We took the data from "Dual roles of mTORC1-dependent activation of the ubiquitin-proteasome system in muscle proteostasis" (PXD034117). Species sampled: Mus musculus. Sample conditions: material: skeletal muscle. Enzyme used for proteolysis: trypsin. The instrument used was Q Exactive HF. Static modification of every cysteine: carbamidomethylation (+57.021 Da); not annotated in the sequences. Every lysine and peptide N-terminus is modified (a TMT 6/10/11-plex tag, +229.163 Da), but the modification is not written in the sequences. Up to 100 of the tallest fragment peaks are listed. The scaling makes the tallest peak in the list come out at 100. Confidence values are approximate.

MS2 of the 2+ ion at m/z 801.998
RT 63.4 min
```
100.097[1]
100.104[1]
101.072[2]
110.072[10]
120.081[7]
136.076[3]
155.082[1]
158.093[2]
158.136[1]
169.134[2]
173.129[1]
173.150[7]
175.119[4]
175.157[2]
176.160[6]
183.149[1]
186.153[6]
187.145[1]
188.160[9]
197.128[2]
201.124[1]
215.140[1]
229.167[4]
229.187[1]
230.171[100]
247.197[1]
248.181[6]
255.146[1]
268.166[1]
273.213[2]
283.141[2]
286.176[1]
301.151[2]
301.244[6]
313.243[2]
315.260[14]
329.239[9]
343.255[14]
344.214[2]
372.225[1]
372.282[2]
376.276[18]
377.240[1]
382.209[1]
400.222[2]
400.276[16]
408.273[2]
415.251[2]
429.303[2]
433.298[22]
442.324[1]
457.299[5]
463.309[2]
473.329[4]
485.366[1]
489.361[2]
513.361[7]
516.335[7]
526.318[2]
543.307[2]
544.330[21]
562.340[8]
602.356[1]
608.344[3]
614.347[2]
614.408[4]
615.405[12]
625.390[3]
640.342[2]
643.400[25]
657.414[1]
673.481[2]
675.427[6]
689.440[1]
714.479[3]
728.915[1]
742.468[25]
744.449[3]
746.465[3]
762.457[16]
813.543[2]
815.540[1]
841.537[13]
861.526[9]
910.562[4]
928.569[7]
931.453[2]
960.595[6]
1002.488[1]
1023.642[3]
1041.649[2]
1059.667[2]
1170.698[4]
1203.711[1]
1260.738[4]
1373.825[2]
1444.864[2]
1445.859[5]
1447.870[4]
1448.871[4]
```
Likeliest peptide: LGGSVVVSLEGK
Match confidence: 0.99
PTMs: only the fixed ones
Chemical formula: C66[13C]8H129N15[15N]2O21
Share of listed intensity explained: 69%
Cleavages seen: 11 of 11
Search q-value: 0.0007
Species: Mus musculus
Observed mass: 1601.981 Da
Residues the ladder does not order: none
Fragment ions: 173.129 is SL-CO internal, 201.124 is SL internal, 230.171 is cleaved tag, 268.166 is SVV-H2O internal, 286.176 is SVV internal, 301.151 is GGSV internal, 315.260 is a1, 343.255 is b1, 372.282 is a2, 376.276 is y1, 400.276 is b2, 429.303 is a3, 433.298 is y2, 457.299 is b3, 516.335 is a4, 526.318 is b4-H2O, 544.330 is b4, 562.340 is y3, 602.356 is y10^2+, 615.405 is a5, 625.390 is b5-H2O, 643.400 is b5, 657.414 is y4-H2O, 675.427 is y4, 742.468 is b6, 744.449 is y5-H2O, 762.457 is y5, 813.543 is a7, 841.537 is b7, 861.526 is y6, 910.562 is b8-H2O, 928.569 is b8, 960.595 is y7, 1023.642 is b9-H2O, 1041.649 is b9, 1059.667 is y8, 1170.698 is b10, 1203.711 is y10, 1260.738 is y11